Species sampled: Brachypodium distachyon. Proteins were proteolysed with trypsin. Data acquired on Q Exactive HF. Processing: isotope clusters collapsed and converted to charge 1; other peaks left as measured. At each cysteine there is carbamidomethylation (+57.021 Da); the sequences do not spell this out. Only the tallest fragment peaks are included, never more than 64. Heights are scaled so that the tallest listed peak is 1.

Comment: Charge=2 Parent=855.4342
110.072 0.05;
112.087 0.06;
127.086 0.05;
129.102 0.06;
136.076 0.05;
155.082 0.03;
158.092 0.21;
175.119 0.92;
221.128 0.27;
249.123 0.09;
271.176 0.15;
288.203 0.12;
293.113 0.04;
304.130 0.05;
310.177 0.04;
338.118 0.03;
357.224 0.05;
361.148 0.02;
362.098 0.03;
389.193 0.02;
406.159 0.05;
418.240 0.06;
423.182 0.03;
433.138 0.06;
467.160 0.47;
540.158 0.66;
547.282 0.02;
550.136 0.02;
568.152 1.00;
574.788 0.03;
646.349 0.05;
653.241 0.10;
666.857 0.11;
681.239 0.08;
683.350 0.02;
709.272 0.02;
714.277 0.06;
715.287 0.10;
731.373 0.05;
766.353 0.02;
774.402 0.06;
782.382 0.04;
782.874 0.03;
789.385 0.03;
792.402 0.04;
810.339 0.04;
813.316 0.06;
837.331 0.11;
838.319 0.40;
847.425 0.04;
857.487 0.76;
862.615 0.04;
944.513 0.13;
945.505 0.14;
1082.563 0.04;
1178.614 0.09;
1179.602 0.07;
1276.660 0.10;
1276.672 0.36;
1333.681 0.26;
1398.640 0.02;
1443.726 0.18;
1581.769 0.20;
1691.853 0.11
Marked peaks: -
Candidate sequences: unassigned